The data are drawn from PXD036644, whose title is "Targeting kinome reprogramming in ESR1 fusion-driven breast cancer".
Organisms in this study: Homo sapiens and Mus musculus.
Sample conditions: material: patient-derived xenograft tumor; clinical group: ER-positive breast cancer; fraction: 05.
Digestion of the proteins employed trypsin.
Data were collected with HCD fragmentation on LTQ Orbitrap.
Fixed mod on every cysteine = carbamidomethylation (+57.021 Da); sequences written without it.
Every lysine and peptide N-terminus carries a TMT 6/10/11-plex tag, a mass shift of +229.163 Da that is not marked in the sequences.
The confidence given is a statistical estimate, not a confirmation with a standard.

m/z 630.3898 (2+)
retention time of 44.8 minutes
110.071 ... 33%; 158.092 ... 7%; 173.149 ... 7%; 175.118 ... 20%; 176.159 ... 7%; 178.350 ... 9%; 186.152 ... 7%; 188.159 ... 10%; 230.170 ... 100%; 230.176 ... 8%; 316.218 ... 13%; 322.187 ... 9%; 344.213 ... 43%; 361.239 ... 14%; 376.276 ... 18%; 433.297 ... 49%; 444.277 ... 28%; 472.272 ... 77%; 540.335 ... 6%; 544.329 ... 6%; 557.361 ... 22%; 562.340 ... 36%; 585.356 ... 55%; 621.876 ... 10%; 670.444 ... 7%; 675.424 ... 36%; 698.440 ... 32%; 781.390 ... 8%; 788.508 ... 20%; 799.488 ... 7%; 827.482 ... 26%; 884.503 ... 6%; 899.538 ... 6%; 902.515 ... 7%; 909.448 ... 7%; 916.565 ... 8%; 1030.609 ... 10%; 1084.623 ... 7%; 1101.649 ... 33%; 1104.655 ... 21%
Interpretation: NQLLEGK (firm, 99%)
Formula: C50[13C]8H100N12[15N]2O16; Precursor error: -0.0 ppm; Intensity explained: 72%; Backbone bonds with an ion: 6 of 6; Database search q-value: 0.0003; Order not shown by the fragments: none
Ions assigned:
230.17: tag ion
472.27: b2
585.36: b3
433.30: y2
344.21: b1
562.34: y3
675.42: y4
698.44: b4
444.28: a2
827.48: b5
557.36: a3
788.51: y5
376.28: y1
316.22: a1
621.88: precursor-NH3++
916.57: y6
670.44: a4
799.49: a5
544.33: y3-H2O
899.54: y6-NH3
884.50: b6